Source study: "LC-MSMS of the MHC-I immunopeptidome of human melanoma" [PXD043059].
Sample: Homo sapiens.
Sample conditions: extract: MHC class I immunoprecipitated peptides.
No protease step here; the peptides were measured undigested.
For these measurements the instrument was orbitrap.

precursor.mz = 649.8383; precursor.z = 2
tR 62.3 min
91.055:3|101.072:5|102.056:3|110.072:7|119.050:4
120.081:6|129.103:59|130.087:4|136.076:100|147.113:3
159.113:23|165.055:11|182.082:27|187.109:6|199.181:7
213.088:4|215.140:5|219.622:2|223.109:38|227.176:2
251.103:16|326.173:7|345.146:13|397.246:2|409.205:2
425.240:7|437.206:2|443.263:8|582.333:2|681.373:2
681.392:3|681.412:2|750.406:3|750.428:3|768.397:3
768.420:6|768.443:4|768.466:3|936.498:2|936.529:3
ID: SVKQPDLVSYY
Certainty: confident
Matched intensity: 62% | Bond coverage: 4 of 10 | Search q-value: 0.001 | Protein: BBSome complex assembly protein BBS10 (BBS10, Q8TAM1) | Species: Homo sapiens | Observed mass: 1297.662 Da | Order not shown by the fragments: S1-V2, K3-Q4, P5-S9
Annotated peaks:
immonium Q 101.072
immonium Y 136.076
a2 159.113
y1 182.082
b2 187.109
int(PD) 213.088
int(SY-CO) 223.109
int(SY) 251.103
int(PDL) 326.173
y2 345.146
int(PDLV) 425.240
b4 443.263